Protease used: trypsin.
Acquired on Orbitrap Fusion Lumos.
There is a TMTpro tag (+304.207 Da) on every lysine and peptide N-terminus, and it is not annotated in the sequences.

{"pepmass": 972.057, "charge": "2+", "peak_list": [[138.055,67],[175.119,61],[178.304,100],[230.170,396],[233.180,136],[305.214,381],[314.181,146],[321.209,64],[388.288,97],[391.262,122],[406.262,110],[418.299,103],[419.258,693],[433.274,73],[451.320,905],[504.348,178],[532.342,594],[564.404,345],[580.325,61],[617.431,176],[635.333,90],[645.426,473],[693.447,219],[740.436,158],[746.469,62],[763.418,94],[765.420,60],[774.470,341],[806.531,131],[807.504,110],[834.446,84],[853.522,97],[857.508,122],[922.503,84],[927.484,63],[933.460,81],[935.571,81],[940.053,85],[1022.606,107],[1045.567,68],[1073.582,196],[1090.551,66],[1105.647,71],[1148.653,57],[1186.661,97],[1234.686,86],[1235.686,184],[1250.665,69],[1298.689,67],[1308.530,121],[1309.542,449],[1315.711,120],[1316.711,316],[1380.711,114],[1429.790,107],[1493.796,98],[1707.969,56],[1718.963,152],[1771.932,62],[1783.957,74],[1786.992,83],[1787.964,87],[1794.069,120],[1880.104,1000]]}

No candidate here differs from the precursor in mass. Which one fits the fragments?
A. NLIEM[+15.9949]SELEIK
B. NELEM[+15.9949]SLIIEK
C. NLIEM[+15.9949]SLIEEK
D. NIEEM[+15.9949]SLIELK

A, peptide NLIEM[+15.9949]SELEIK. Matched b and y ions by option: 12 for A, 5 for B, 9 for C and 7 for D.

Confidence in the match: 99%
Peak annotations:
| m/z | ion |
|---|---|
| 305.214 | whole tag |
| 391.262 | a1 |
| 419.258 | b1 |
| 451.320 | y1 |
| 504.348 | a2 |
| 532.342 | b2 |
| 564.404 | y2 |
| 617.431 | a3 |
| 645.426 | b3 |
| 693.447 | y3 |
| 746.469 | a4 |
| 774.470 | b4 |
| 806.531 | y4 |
| 857.508 | b5-CH4SO |
| 935.571 | y5 |
| 940.053 | prec-CH4SO++ |
| 1022.606 | y6 |
| 1073.582 | b7-CH4SO |
| 1105.647 | y7-CH4SO |
| 1186.661 | b8-CH4SO |
| 1234.686 | y8-CH4SO |
| 1250.665 | b8 |
| 1298.689 | y8 |
| 1315.711 | b9-CH4SO |